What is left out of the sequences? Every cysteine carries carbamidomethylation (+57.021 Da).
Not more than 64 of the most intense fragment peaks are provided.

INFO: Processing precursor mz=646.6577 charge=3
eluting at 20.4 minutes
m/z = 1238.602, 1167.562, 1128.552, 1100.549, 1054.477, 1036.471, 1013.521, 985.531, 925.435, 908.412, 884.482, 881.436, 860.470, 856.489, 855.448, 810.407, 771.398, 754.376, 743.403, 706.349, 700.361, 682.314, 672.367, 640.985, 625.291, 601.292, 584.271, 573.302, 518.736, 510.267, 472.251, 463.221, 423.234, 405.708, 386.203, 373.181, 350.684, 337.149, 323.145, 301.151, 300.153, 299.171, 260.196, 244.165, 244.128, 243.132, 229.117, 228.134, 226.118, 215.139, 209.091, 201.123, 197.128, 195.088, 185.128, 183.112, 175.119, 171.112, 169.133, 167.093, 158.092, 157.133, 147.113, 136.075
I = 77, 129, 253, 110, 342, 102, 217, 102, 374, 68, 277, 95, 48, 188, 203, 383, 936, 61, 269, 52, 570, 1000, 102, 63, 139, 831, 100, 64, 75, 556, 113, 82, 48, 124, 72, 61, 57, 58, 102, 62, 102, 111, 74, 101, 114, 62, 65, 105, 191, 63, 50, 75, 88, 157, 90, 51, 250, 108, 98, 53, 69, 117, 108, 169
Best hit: RDTVEVALEDKGDSTFR
Conf.: 0.99
Other possibilities: none in contention
Mods: none; Calculated monoisotopic mass: 1936.9490 Da; Share of listed intensity explained: 83%; Bonds covered: 13 of 16; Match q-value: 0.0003; Protein's organism: Homo sapiens; Precursor neutral mass: 1936.951 Da; Residues whose order the peaks leave open: R1-T3, T15-F16
Peak identities:
- internal AL-CO, 157.133
- y1-NH3, 158.092
- internal VA, 171.112
- y1, 175.119
- internal TV-H2O, 183.112
- internal AL, 185.128
- internal TV, 201.123
- internal LE-CO, 215.139
- internal VE, 229.117
- internal LE, 243.132
- internal DK, 244.128
- internal EVA, 300.153
- b5²⁺, 301.151
- b6²⁺, 350.684
- b3, 373.181
- b7²⁺, 386.203
- y7²⁺, 405.708
- y3, 423.234
- y8²⁺, 463.221
- b4, 472.251
- y4, 510.267
- y9-H2O²⁺, 518.736
- a5, 573.302
- b5-NH3, 584.271
- b5, 601.292
- y5, 625.291
- precursor-NH3³⁺, 640.985
- a6, 672.367
- y6, 682.314
- b6, 700.361
- a7, 743.403
- b7-NH3, 754.376
- b7, 771.398
- y7, 810.407
- a8, 856.489
- b8, 884.482
- y8-NH3, 908.412
- y8, 925.435
- a9, 985.531
- b9, 1013.521
- y9-H2O, 1036.471
- y9, 1054.477
- a10, 1100.549
- b10, 1128.552
- y10, 1167.562
- y11, 1238.602

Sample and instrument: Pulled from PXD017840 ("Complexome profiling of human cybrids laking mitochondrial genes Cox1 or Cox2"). The sample under study is from Homo sapiens. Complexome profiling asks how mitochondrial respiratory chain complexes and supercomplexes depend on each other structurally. Sample conditions: run type: fraction series; strain: 143B osteosarcoma-derived cybrid; genotype: lacking mitochondrial MT-CO1 (Cox1); extract: blue-native gel slice, in-gel tryptic digest; fraction: 30. Protease used: trypsin. MS instrument: Q Exactive | fragmentation: HCD.